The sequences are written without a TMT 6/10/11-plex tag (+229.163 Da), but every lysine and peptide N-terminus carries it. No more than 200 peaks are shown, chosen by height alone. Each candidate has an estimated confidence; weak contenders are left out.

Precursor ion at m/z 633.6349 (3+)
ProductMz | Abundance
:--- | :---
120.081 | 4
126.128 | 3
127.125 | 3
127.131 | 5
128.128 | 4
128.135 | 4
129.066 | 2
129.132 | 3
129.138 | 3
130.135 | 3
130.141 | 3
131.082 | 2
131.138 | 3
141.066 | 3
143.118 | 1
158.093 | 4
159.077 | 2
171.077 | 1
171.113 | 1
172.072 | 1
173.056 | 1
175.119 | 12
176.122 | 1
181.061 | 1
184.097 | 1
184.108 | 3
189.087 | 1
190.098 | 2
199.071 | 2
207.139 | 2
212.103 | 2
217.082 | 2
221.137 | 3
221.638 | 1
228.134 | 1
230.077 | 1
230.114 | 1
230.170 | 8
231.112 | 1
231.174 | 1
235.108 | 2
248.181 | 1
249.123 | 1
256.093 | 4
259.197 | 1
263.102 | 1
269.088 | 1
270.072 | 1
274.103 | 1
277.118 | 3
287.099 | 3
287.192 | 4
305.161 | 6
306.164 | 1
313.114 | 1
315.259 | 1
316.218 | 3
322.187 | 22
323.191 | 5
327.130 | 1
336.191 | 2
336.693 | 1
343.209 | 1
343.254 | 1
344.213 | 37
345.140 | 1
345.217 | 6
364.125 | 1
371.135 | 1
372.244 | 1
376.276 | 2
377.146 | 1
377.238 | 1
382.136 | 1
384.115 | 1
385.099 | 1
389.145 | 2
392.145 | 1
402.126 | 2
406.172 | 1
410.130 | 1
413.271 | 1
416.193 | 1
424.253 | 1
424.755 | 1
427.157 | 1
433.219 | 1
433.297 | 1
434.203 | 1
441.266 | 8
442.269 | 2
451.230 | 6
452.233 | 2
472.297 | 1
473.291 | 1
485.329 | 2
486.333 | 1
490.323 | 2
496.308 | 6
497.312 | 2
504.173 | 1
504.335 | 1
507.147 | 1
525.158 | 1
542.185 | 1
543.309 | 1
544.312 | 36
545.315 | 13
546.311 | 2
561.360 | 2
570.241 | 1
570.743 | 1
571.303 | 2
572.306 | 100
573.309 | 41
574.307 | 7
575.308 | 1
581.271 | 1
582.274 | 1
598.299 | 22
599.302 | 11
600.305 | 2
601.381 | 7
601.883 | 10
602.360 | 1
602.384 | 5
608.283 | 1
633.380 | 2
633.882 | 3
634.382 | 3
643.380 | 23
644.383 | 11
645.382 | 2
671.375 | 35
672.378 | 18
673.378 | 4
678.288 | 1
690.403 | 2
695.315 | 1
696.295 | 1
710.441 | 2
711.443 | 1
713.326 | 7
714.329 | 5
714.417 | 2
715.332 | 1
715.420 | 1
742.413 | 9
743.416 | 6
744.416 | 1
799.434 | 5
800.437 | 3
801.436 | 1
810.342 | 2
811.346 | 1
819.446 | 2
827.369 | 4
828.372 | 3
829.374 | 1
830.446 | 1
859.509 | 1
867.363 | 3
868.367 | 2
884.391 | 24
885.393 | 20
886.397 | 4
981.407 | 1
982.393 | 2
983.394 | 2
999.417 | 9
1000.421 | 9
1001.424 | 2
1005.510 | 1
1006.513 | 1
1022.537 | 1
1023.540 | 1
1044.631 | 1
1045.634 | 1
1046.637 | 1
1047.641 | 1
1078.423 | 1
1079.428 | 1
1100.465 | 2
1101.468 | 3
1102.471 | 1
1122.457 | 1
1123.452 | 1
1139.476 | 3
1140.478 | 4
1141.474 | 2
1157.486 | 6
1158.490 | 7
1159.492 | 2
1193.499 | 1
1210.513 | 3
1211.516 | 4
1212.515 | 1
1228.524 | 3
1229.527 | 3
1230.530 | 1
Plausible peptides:
  GGPMVAGTDGNDFEFR, 0.99
Theoretical neutral mass: 1897.8832 Da | Precursor mass error: -0.1 ppm | Backbone bonds with an ion: 15 of 15 | Source protein: Protein jagunal (jagn, Q7K1V5) | Location: 5-20 | Precursor neutral mass: 1897.883 Da
Identified fragments: immonium F = 120.081, reporter = 126.128, reporter = 127.125, reporter = 127.131, reporter = 128.128, reporter = 128.135, internal AG = 129.066, reporter = 129.132, reporter = 129.138, reporter = 130.135, reporter = 130.141, internal GT-CO = 131.082, reporter = 131.138, internal GT-H2O = 141.066, internal VA-CO = 143.118, y1-NH3 = 158.093, internal GT = 159.077, internal VA = 171.113, internal GN = 172.072, internal DG = 173.056, y1 = 175.119, y1 13C = 176.122, internal TD-CO = 189.087, internal TD-H2O = 199.071, internal AGT-H2O = 212.103, internal TD = 217.082, internal VAG = 228.134, internal ND = 230.077, internal AGT = 230.114, tag ion = 230.170, tag ion 13C = 231.174, internal DF-CO = 235.108, internal FE-CO = 249.123, internal GTD-H2O = 256.093, a1 = 259.197, internal DF = 263.102, internal GTD = 274.103, internal FE = 277.118, internal DGN = 287.099, b1 = 287.192, y2-NH3 = 305.161, y2-NH3 13C = 306.164, a2 = 316.218, y2 = 322.187, y2 13C = 323.191, b2 = 344.213, internal AGTD = 345.140, b2 13C = 345.217, internal NDF = 377.146, internal DFE = 392.145, internal DGND = 402.126, a3 = 413.271, y3-H2O = 433.219, y3-NH3 = 434.203, b3 = 441.266, b3 13C = 442.269, y3 = 451.230, y3 13C = 452.233, a4 = 544.312, a4 13C = 545.315, y10-H2O 2+ = 570.241, y10-H2O 2+ 13C = 570.743, b4 = 572.306, b4 13C = 573.309, b4 13C2 = 574.307, b4 13C3 = 575.308, y4-NH3 = 581.271, y4-NH3 13C = 582.274, y4 = 598.299, y4 13C = 599.302, y4 13C2 = 600.305, a5 = 643.380, a5 13C = 644.383, a5 13C2 = 645.382, b5 = 671.375, b5 13C = 672.378, b5 13C2 = 673.378, y5-H2O = 695.315, y5-NH3 = 696.295, y5 = 713.326, y5 13C = 714.329, a6 = 714.417, y5 13C2 = 715.332, a6 13C = 715.420, b6 = 742.413, b6 13C = 743.416, b6 13C2 = 744.416, b7 = 799.434, b7 13C = 800.437, b7 13C2 = 801.436, y6-NH3 = 810.342, y6-NH3 13C = 811.346, y6 = 827.369, y6 13C = 828.372, y6 13C2 = 829.374, y7-NH3 = 867.363, y7-NH3 13C = 868.367, y7 = 884.391, y7 13C = 885.393, y7 13C2 = 886.397, y8-H2O = 981.407, y8-NH3 = 982.393, y8-NH3 13C = 983.394, y8 = 999.417, y8 13C = 1000.421, y8 13C2 = 1001.424, y9 = 1100.465, y9 13C = 1101.468, y9 13C2 = 1102.471, y10-H2O = 1139.476, y10-H2O 13C = 1140.478, y10-H2O 13C2 = 1141.474, y10 = 1157.486, y10 13C = 1158.490, y10 13C2 = 1159.492, y11-H2O = 1210.513, y11 = 1228.524, y11 13C = 1229.527, y11 13C2 = 1230.530

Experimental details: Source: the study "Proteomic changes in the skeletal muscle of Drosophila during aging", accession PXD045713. The sample was obtained from Drosophila melanogaster. Digestion protease: trypsin. Instrument: Orbitrap Fusion; fragmentation: HCD.